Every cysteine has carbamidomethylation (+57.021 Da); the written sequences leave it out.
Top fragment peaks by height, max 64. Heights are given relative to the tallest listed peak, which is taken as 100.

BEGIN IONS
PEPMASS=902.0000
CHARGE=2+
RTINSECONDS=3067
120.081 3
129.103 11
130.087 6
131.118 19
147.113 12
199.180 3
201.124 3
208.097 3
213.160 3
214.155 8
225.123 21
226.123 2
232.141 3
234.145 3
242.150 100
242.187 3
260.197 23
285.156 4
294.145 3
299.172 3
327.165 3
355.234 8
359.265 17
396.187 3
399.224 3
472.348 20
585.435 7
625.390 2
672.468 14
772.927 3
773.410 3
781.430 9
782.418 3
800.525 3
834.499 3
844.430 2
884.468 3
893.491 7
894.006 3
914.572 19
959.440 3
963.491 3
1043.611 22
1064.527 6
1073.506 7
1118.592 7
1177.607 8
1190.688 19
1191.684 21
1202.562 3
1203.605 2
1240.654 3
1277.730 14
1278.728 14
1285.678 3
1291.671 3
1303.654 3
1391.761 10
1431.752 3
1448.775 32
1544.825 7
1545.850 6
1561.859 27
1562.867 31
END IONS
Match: IQIGNSFENQSILVLK 99%
Molecular formula: C81H135N21O25
Mass error: -4.6 ppm
Share of listed intensity explained: 76%
Protein match: Carboxypeptidase A5 (CPA5, Q8WXQ8)
Protein's organism: Homo sapiens
Neutral mass: 1801.985 Da
What each peak is: y1 +K at 147.113, y2 +L at 260.197, y3 +V at 359.265, y4 +L at 472.348, y5 +I at 585.435, y6 +S at 672.468, y7 +Q at 800.525, y8 +N at 914.572, y9 +E at 1043.611, y10 +F at 1190.688, y12 +NS at 1391.761, y13 +G at 1448.775, y14 +I at 1561.859, y14^2 at 781.430, b2 +IQ at 242.150, b3 +I at 355.234, y1-H2O at 129.103, y1-NH3 at 130.087, y2-H2O at 242.187, y13-NH3 at 1431.752, y14-NH3 at 1544.825, y14-NH3^2 at 772.927, b2-NH3 at 225.123, a2 at 214.155, precursor-NH3^2 at 893.491, int SI at 201.124, int LV at 213.160, int IGN at 285.156, int QIG at 299.172, immonium F at 120.081, y10 iso1 at 1191.684, y14 iso1 at 1562.867

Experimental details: Sample source (organism): Homo sapiens. Proteins were subjected to digestion with trypsin. The fragmentation method was HCD.